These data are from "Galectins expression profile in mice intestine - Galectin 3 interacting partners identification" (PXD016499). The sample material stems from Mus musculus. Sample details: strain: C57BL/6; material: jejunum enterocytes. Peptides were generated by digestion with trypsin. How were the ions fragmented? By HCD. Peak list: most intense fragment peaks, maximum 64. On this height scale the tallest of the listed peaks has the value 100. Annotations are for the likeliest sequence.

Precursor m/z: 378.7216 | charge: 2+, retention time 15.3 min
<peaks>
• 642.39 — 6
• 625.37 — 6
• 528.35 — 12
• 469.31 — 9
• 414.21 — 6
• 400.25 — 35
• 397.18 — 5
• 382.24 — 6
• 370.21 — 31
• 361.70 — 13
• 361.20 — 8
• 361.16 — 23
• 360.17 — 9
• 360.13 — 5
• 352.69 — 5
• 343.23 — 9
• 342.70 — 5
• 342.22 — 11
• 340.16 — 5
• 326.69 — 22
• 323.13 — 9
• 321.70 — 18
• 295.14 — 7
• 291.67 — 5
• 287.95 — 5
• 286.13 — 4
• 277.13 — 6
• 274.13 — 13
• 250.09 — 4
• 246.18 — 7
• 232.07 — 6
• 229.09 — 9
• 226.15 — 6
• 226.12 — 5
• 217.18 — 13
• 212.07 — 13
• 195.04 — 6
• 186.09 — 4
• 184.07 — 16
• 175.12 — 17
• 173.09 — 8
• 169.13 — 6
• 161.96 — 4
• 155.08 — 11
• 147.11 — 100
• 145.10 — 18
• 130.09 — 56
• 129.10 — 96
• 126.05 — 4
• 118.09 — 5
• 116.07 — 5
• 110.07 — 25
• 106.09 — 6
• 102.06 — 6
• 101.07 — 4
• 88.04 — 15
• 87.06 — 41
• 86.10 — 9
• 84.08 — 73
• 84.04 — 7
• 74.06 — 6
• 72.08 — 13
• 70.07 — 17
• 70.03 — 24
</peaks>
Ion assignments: {"70.07": "immonium P", "72.08": "immonium V", "84.08": "immonium K-NH3", "87.06": "a1+", "129.10": "y1-H2O+", "130.09": "y1-NH3+", "147.11": "y1+", "155.08": "int(GP)", "212.07": "b2-NH3+", "229.09": "b2+", "246.18": "y2+", "321.70": "y6++", "340.16": "b3-NH3+", "343.23": "y3+", "370.21": "precursor-NH3++", "382.24": "y4-H2O+", "397.18": "b4-NH3+", "400.25": "y4+", "414.21": "b4+", "528.35": "y5+", "625.37": "y6-NH3+", "642.39": "y6+"}
Possible sequences:
1. NNKGPVK (near certain)
Mods: none
Formula: C32H57N11O10
Precursor mass error: -0.4 ppm
Explained intensity: 59%
Cleavages seen: 6 of 6
Source protein: Protein disulfide-isomerase A4 (Pdia4, P08003)
Stretches of unproven order: none